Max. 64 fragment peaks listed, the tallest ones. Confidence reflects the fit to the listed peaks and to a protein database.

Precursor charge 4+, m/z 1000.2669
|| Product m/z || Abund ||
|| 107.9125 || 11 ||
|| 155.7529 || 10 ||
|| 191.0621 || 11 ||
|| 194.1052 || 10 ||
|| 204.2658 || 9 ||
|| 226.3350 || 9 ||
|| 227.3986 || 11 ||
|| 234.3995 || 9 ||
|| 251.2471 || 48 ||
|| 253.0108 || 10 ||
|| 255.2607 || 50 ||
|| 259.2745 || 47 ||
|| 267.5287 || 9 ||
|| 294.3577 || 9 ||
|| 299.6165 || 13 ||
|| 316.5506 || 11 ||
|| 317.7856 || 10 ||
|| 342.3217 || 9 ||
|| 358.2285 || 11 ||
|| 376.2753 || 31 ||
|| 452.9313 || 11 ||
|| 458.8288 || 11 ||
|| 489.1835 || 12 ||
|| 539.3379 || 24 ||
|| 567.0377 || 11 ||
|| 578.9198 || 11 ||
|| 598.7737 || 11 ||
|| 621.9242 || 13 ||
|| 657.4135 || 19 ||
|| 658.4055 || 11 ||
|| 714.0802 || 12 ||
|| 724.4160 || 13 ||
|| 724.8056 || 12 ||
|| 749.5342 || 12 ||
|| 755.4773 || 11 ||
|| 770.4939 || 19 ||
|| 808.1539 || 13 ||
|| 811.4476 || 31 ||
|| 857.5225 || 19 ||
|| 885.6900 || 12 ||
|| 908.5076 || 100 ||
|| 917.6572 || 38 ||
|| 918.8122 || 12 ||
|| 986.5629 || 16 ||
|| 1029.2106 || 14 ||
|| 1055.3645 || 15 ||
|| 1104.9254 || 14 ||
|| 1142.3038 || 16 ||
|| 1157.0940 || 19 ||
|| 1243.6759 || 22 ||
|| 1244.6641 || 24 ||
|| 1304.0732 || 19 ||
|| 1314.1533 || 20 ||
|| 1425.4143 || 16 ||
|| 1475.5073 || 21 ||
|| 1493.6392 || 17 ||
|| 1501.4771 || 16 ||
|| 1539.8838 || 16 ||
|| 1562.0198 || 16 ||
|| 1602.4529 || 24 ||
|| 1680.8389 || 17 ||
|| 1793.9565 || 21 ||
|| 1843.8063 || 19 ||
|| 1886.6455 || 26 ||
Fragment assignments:
376.2753: y1
539.3379: y2
724.4160: y4
811.4476: y5
908.5076: y6
358.2285: b1
657.4135: b4
770.4939: b5
857.5225: b6
986.5629: b7
1243.6759: b9
Candidate peptides:
1) (+229.16)-QLVSLSEQELVSC(+57.02)DK(+229.16)VDQGC(+57.02)EGGLPSNAYK(+229.16) (90%)
PTMs: a TMT 6/10/11-plex tag on the N-terminus, carbamidomethylation on C13, a TMT 6/10/11-plex tag on K15, carbamidomethylation on C20 and a TMT 6/10/11-plex tag on K30 | Elemental formula: C162[13C]12H284N41[15N]3O58S2 | Theoretical neutral mass: 3997.0381 Da | Measured neutral mass: 3997.038 Da

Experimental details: The analysed material came from Mytilus galloprovincialis. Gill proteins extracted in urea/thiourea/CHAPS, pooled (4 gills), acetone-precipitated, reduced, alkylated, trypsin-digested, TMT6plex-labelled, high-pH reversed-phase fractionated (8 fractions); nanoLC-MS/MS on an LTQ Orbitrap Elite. Sample details: run type: fraction series; material: gills; mixed conditions: control, solvent control (acetone) and TDCPP 10 µg/L at 7 and 28 days; extract: high pH reversed-phase peptide fraction; fraction: fraction 4. The peptides come from proteins digested with trypsin. Analysis was carried out on LTQ Orbitrap Elite.